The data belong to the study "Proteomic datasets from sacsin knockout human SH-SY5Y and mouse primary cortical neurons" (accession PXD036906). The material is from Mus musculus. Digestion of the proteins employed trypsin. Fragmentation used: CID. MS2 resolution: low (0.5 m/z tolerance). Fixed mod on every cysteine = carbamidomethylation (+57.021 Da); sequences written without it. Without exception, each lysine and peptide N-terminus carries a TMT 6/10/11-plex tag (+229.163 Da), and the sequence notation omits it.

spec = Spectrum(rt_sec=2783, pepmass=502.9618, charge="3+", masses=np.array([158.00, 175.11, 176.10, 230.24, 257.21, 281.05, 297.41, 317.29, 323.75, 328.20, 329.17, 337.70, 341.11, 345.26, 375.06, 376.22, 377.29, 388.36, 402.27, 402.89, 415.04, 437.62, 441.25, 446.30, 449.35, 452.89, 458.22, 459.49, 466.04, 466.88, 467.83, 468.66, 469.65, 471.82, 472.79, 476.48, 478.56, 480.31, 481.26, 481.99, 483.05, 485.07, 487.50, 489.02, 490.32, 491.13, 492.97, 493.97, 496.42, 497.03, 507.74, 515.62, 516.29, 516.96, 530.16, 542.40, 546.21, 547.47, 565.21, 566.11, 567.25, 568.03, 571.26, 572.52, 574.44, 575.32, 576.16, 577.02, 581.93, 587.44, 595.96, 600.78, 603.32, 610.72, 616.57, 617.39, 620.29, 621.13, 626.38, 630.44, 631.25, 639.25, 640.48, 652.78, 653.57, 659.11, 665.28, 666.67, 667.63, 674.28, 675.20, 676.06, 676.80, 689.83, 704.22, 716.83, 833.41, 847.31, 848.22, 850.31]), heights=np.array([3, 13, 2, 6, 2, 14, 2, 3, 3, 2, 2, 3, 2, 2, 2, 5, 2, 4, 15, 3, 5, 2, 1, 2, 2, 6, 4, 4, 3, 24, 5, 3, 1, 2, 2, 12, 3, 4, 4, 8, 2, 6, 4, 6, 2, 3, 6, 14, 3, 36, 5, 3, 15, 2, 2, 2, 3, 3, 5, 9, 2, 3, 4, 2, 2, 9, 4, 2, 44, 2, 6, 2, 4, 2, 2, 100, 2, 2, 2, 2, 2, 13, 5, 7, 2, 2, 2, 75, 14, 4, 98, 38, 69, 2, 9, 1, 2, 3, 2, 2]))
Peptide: SKEEVMAVR (0.99)
PTMs: only the fixed ones
Error: -0.4 ppm
Share of listed intensity explained: 42%
Bonds covered: 8 of 8
From protein: Ecotropic viral integration site 5 like (Evi5l, H3BKQ3)
Location: 650-658
Observed mass: 1505.864 Da
Order not shown by the fragments: none
Matched peaks: b7++ 617.39, b8++ 666.67, b6++ 581.93, precursor-H2O+++ 497.03, b4++ 466.88, b5++ 516.29, b3++ 402.27, y1 175.11, y4 476.48, y6 704.22, y5 575.32, y5 13C 576.16, b1 317.29, y7 833.41